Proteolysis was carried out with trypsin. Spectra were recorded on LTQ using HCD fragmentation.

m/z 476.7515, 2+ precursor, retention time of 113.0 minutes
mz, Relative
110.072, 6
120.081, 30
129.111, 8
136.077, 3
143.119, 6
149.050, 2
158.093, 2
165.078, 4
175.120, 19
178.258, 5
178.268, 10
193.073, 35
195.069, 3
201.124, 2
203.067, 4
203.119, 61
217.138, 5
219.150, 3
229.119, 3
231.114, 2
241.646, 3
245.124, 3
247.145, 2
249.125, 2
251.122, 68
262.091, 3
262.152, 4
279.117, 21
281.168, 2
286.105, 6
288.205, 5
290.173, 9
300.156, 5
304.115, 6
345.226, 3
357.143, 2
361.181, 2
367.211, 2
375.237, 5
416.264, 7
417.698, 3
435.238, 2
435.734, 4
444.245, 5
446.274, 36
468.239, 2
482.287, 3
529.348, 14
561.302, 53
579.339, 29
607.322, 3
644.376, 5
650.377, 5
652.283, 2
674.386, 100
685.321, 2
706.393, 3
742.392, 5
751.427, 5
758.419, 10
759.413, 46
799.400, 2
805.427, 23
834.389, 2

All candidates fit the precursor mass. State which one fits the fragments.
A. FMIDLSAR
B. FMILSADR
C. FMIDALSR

C, namely FMIDALSR. A count of matched b and y ions gives 6 for A, 6 for B and 8 for C.

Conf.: almost certain, 99%
Labelled peaks:
120.081	immonium F
158.093	y1-17
175.120	y1
201.124	internal LS
229.119	internal ID
245.124	y2-17
251.122	a2
262.152	y2
279.117	b2
300.156	internal IDA
375.237	y3
446.274	y4
468.239	precursor-17^2
561.302	y5
674.386	y6
805.427	y7